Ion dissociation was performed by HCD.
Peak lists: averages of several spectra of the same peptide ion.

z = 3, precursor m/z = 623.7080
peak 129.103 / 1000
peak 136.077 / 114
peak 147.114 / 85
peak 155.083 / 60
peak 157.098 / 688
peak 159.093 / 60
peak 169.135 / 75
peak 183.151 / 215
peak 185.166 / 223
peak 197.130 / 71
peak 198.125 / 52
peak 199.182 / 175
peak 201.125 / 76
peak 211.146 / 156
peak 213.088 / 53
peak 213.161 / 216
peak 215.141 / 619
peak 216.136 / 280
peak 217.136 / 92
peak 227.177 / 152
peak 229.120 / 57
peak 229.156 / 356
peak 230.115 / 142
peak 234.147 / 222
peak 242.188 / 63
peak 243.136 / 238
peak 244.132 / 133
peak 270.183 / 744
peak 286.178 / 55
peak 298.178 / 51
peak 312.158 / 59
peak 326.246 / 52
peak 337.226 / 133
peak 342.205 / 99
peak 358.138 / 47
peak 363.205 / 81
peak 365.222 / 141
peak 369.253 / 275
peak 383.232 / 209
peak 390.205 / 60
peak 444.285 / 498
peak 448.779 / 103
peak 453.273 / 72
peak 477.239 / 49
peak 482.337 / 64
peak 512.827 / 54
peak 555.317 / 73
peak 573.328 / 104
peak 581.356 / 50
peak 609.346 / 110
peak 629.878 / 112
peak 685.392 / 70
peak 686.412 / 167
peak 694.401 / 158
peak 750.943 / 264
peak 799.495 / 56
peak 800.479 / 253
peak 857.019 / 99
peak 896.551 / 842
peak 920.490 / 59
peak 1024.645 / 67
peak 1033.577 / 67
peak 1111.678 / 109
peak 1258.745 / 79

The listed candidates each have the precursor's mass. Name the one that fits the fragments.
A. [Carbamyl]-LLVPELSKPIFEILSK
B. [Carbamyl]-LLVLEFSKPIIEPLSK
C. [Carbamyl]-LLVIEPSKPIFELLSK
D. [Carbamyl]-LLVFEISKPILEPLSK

The answer is B, [Carbamyl]-LLVLEFSKPIIEPLSK. b and y ions matched: 9 for A, 21 for B, 13 for C and 17 for D.

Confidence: firm, 99%
Marked peaks: 129.103 = a1; 896.551 = y8; 270.183 = b2; 157.098 = b1; 215.141 = internal LE-CO; 444.285 = y4; 216.136 = y2-H2O; 369.253 = b3; 750.943 = y13²⁺; 800.479 = y14²⁺; 243.136 = internal LE; 185.166 = internal LV-CO; 234.147 = y2; 213.161 = internal LV; 183.151 = internal PI-CO; 199.182 = internal II-CO; 686.412 = y6; 694.401 = y12²⁺; 211.146 = internal PI; 227.177 = internal II; 629.878 = y11²⁺; 1111.678 = y10; 573.328 = y5; 448.779 = y8²⁺; 342.205 = internal VLE; 857.019 = y15²⁺; 217.136 = y2-H2O isotope; 147.114 = y1; 363.205 = internal FSK; 1258.745 = y11; 201.125 = internal LS; 555.317 = y5-H2O; 453.273 = internal PIIE; 685.392 = y12-H2O²⁺; 1024.645 = y9; 482.337 = b4; 242.188 = a2; 390.205 = internal LEF; 799.495 = y7; 512.827 = y9²⁺; 326.246 = internal LVL; 298.178 = internal PLS; 477.239 = internal LEFS